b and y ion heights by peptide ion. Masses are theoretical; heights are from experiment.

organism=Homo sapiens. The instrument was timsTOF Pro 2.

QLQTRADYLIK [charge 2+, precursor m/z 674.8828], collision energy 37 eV
	536.344[100.0] y4+
	260.197[78.2] y2+
	976.485[48.4] b8+
	1089.569[41.3] b9+
	979.557[38.5] y8+
	1202.653[38.5] b10+
	813.421[32.5] b7+
	1220.700[29.4] y10+
	722.408[27.0] y6+
	1107.616[21.8] y9+
	373.281[20.6] y3+
	698.394[15.1] b6+
	627.357[11.1] b5+

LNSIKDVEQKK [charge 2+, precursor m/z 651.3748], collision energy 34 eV
	275.208[100.0] y2+
	315.166[82.9] b3+
	671.372[74.7] b6+
	1027.542[74.0] b9+
	770.441[66.5] b7+
	228.134[63.7] b2+
	874.499[60.3] y7+
	403.266[57.5] y3+
	1074.615[53.4] y9+
	631.377[47.9] y5+
	899.483[47.9] b8+
	532.309[46.6] y4+
	746.404[46.6] y6+
	1155.637[35.6] b10+
	987.583[31.5] y8+

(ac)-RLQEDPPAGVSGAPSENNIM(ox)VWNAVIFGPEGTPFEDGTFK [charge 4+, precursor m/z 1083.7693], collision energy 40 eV
	662.806[100.0] y12++
	1293.123[91.2] y23++
	940.441[87.2] y8+
	764.851[77.2] y14++
	470.724[67.8] y8++
	1006.495[52.6] b9+
	1324.606[49.7] y12+
	821.393[47.9] y15++
	691.317[43.8] y13++
	1381.627[40.9] y13+
	1098.510[38.6] y10+
	1041.489[29.8] y9+
	1641.780[28.7] y15+
	1528.695[26.9] y14+
	1646.291[5.3] b31++

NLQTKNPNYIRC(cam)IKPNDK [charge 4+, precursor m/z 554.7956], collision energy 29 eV
	699.378[100.0] b6+
	228.134[87.5] b2+
	808.422[58.8] b13++
	816.420[58.3] y13++
	759.398[53.6] y12++
	751.880[51.7] b12++
	930.991[51.7] y15++
	572.319[50.7] y9++
	880.467[50.2] y14++
	457.241[45.5] b4+
	710.872[42.6] y11++
	910.474[42.1] b8+
	671.865[40.7] b11++
	473.235[33.0] y4+
	872.470[31.6] b14++
	714.414[31.1] y6+
	356.193[28.2] b3+
	601.330[22.5] y5+

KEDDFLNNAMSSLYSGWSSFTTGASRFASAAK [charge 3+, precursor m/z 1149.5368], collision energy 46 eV
	218.150[100.0] y2+
	1349.092[73.6] b25++
	258.145[60.7] b2+
	289.187[58.6] y3+
	657.844[53.2] y13++
	1480.206[45.2] y28++
	837.915[39.8] y16++
	837.458[38.2] y8+
	1674.823[37.6] y16+
	866.426[32.3] y17++
	1236.087[26.3] y24++
	373.172[24.2] b3+
	862.394[24.2] b7+
	1167.612[23.1] y12+
	1488.744[22.6] y15+
	1314.680[7.5] y13+

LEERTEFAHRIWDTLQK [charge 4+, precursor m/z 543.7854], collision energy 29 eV
	598.830[100.0] y9++
	892.939[98.6] b14++
	949.481[94.0] b15++
	634.349[78.8] y10++
	905.436[73.7] b7+
	604.330[66.4] y5+
	629.325[65.4] b5+
	976.473[64.1] b8+
	842.416[63.6] b13++
	243.134[59.0] b2+
	707.883[56.7] y11++
	275.171[51.6] y2+
	822.928[49.8] y13++
	772.404[47.0] y12++
	900.979[47.0] y14++
	758.368[44.7] b6+
	488.740[43.3] b8++
	489.303[39.2] y4+
	635.320[38.3] b10++
	372.177[37.3] b3+
	530.301[35.0] y8++
	691.862[35.0] b11++
	528.278[33.2] b4+
	790.409[32.7] y6+
	965.500[29.0] y15++
	903.493[11.1] y7+

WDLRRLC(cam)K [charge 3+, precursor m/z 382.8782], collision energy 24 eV
	480.774[100.0] y7++
	423.261[51.1] y6++
	500.761[13.9] b7++
	307.143[12.3] y2+
	364.204[6.5] b5++
	288.668[6.4] y4++
	576.329[6.1] y4+
	420.228[6.0] y3+
	366.719[5.9] y5++
	727.400[4.7] b5+
	571.299[4.1] b4+
	302.114[4.0] b2+
	420.746[3.1] b6++
	840.484[2.7] b6+
	415.198[0.9] b3+

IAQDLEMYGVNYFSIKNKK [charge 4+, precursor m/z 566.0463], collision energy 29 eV
	649.367[100.0] y11++
	1297.726[78.1] y11+
	517.346[70.4] y4+
	571.322[61.1] y9++
	730.898[48.5] y12++
	717.462[43.8] y6+
	964.444[41.9] b8+
	428.214[40.4] b4+
	670.341[39.2] b6+
	974.995[38.5] y16++
	630.430[36.9] y5+
	801.381[34.6] b7+
	389.251[33.8] y3+
	541.298[31.9] b5+
	796.419[28.5] y13++
	1027.594[24.6] y8+
	1021.466[22.7] b9+
	1240.705[21.2] y10+
	860.940[18.8] y14++
	864.530[15.8] y7+
	1141.636[13.1] y9+